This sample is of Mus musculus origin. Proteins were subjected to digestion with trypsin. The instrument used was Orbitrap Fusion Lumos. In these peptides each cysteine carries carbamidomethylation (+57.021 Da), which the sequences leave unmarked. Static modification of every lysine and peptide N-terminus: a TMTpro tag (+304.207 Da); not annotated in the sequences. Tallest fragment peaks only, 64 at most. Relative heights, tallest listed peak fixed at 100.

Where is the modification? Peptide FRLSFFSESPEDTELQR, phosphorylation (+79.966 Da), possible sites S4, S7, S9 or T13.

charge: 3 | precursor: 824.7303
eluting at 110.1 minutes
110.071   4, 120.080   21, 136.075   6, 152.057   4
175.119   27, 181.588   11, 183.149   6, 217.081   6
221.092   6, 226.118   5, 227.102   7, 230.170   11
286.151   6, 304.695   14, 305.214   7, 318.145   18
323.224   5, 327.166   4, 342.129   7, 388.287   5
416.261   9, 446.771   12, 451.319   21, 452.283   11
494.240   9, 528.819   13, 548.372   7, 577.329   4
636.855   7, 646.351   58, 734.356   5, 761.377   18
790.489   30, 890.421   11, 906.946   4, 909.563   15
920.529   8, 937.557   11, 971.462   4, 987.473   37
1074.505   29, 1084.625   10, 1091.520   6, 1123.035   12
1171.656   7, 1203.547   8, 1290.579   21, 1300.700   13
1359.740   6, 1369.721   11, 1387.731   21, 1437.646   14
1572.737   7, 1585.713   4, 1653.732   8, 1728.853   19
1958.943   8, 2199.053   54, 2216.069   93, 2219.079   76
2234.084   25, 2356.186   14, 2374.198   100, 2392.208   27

Placement on S4 fits y11 at 1290.579 and y12 at 1437.646; placement on S7 does not. The signal assigned to y9 at 1074.505, y11 at 1290.579 and y12 at 1437.646 is compatible with S4 and not with S9. Putting the modification on S4 matches y5 at 646.351, y8 at 987.473 and y9 at 1074.505; putting it on T13 does not. S4 is the modified position, so the peptide reads FRLS[Phospho]FFSESPEDTELQR.

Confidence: secure
Peak annotations:
120.080 → imm F
175.119 → y1
286.151 → y2-NH3
304.695 → b2^2
305.214 → whole tag
342.129 → PED internal
416.261 → y3
452.283 → b1
494.240 → y8^2
646.351 → y5
734.356 → b9-H2O^2
761.377 → y6
790.489 → b4-H3PO4
890.421 → y7
937.557 → b5-H3PO4
987.473 → y8
1074.505 → y9
1084.625 → b6-H3PO4
1171.656 → b7-H3PO4
1203.547 → y10
1290.579 → y11
1300.700 → b8-H3PO4
1387.731 → b9-H3PO4
1437.646 → y12
1653.732 → y14-H3PO4
1728.853 → b12-H3PO4
1958.943 → b14-H3PO4